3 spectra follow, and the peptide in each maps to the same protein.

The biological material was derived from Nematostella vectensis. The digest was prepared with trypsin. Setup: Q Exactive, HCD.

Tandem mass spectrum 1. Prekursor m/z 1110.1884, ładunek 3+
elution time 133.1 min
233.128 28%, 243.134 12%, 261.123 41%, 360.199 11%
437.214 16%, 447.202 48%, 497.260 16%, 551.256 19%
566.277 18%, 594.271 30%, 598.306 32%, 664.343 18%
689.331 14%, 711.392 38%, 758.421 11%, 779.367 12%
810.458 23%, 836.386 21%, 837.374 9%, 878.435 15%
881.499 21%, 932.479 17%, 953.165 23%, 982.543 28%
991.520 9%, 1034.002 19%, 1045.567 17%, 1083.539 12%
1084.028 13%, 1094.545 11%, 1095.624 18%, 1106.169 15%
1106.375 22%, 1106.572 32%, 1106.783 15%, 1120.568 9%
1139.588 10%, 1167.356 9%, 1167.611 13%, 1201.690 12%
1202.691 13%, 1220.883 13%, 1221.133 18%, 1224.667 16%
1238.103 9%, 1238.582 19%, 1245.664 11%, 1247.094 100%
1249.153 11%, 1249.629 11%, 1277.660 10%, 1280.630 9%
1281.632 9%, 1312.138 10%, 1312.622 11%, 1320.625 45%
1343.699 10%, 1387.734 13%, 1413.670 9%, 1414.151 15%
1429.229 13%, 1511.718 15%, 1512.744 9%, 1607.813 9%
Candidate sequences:
1. LEPYWFPDDVGSNNSGYYELTAVLTHQGR | 0.99
Fragment matches: y_23++ 1247.094, internal-PYW 447.202, y_24++ 1320.625, internal-PY 261.123, y_6 711.392, y_5 598.306, internal-PYWF 594.271, internal-PY-CO 233.128, y_9 982.543, y_7 810.458, b_6 836.386, y_8 881.499, y_23-NH3++ 1238.582, y_19++ 1034.002, y_10 1095.624, y_4 497.260, y_11 1224.667, b_5 689.331, y_12 1387.734, y_20++ 1083.539, b_2 243.134, y_3 360.199, y_23-H2O++ 1238.103, y_14 1607.813, y_25++ 1413.670

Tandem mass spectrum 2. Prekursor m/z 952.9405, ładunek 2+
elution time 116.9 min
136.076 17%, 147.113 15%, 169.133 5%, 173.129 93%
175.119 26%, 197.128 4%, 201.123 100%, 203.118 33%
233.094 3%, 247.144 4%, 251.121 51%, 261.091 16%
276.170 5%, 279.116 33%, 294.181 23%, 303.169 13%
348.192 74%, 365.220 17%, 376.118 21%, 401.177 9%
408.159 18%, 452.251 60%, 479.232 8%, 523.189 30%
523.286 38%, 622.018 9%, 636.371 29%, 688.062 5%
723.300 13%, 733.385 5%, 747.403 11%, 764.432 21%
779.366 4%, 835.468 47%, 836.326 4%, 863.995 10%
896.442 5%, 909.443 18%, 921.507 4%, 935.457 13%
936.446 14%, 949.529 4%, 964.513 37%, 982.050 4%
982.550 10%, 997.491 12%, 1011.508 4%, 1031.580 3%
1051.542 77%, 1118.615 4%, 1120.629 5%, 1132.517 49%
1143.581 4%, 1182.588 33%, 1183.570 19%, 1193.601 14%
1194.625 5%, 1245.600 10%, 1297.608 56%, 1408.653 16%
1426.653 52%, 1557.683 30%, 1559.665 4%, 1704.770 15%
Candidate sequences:
1. TVFMEDMSEAQLASAFK | 0.99
Fragment matches: b_2 201.123, a_2 173.129, y_10 1051.542, b_3 348.192, y_4 452.251, y_12 1297.608, y_13 1426.653, internal-FM-CO 251.121, y_8 835.468, y_5 523.286, y_9 964.513, y_11 1182.588, internal-FM 279.116, y_14 1557.683, internal-FMED 523.189, y_6 636.371, y_2 294.181, internal-MED 376.118, y_7 764.432, internal-FME 408.159, y_3 365.220, y_13-H2O 1408.653, internal-ME 261.091, y_1 147.113, y_15 1704.770, b_6 723.300, y_7-NH3 747.403, b_4 479.232, y_2-H2O 276.170, b_7-H2O 836.326, internal-VF 247.144, internal-ME-CO 233.094

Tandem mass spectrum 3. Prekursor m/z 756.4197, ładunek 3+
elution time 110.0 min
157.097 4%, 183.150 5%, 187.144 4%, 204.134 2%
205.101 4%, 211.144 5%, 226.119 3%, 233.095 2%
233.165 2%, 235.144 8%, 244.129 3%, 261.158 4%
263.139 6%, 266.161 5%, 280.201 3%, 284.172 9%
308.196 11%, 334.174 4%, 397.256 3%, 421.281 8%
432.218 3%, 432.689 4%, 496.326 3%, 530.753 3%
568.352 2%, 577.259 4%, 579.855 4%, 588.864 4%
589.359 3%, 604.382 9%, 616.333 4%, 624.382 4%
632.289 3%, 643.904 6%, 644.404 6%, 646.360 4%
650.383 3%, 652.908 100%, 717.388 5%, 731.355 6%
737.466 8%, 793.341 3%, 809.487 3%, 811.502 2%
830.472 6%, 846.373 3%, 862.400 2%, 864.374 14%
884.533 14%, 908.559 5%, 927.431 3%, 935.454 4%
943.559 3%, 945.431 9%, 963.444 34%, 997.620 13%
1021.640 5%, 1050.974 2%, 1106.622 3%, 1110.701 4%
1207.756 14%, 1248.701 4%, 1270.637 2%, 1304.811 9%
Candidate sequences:
1. TMDKTSEAVPPIIFLQVLHK | 0.99
Fragment matches: y_11++ 652.908, b_9 963.444, y_7 884.533, y_10 1207.756, b_8 864.374, y_8 997.620, internal-PPI 308.196, y_10++ 604.382, b_9-H2O 945.431, y_11 1304.811, y_2 284.172, y_6 737.466, internal-PPII 421.281, internal-PI-CO 183.150, y_2-H2O 266.161, internal-PI 211.144, y_9 1110.701, y_5 624.382, a_9 935.454, b_5 577.259, a_2 205.101, internal-IF 261.158, b_8++ 432.689, internal-DK 244.129, y_3 397.256, b_7 793.341, b_8-H2O 846.373, b_10++ 530.753, y_4 496.326, internal-PPIIF 568.352, b_12 1270.637, b_2 233.095, internal-IF-CO 233.165

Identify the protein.
Ubiquitin carboxyl-terminal hydrolase (NEMVEDRAFT_v1g189407, A7SFZ8).

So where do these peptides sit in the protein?
TVFMEDMSEAQLASAFK (86-102), TMDKTSEAVPPIIFLQVLHK (162-181), LEPYWFPDDVGSNNSGYYELTAVLTHQGR (392-420).

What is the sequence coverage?
Covered: 66 of 474 residues = 14%.